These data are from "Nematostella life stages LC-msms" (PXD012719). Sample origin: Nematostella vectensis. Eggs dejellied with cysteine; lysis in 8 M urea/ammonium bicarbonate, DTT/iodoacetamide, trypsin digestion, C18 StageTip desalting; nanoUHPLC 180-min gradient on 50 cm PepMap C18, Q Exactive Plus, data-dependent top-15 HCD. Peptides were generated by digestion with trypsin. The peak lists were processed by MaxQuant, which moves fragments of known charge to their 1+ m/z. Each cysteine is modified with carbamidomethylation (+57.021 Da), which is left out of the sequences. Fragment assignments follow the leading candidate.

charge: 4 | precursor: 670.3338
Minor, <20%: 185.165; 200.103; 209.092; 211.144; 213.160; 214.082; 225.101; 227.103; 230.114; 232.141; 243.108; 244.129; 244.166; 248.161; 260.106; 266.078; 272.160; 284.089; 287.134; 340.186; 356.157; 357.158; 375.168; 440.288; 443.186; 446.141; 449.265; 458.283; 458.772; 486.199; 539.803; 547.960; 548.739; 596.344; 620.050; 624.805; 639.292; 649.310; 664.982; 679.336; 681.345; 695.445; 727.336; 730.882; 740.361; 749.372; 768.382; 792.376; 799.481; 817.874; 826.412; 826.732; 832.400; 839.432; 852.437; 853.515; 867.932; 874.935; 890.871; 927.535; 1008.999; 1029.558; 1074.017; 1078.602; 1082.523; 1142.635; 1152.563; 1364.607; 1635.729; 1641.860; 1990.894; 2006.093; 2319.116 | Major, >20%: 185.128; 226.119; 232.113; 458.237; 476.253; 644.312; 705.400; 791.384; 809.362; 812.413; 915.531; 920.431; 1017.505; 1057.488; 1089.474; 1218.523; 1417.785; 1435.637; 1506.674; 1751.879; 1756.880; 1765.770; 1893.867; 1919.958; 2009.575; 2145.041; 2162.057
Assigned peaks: 248.16 [y2 +TK]; 476.25 [y4 +PM]; 705.40 [y6 +TK]; 915.53 [y8 +PL]; 1078.60 [y9 +Y]; 539.80 [y9++]; 596.34 [y10++ +L]; 1417.79 [y12 +PE]; 1641.86 [y14 +SH]; 547.96 [y14+++]; 1756.88 [y15 +D]; 1919.96 [y16 +Y]; 1017.51 [y17++ +N]; 2162.06 [y18 +Q]; 185.13 [b2 +AI]; 272.16 [b3 +S]; 230.11 [y4-NH3++]; 449.27 [y8-H2O++]; 1009.00 [y17-NH3++]; 2145.04 [y18-NH3]; 244.17 [a3]; 287.13 [int. GTQ]; 340.19 [int. PEL]; 440.29 [int. PLTK]
Rank 1: AISSGTQNYDSHPELYPLTKPMTK
Confidence: near certain, 99%
Formula: C118H184N30O39S; Precursor error: +0.1 ppm; Cleavages seen: 14 of 23; Protein: FAD-binding PCMH-type domain-containing protein (NEMVEDRAFT_v1g50036, A7RU77); Protein positions: 478-501; Species: Nematostella vectensis; Order not fixed by the main ion series: A1-I2, S4-T6, S11-H12, P13-E14, P17-L18, T19-K20, P21-M22, T23-K24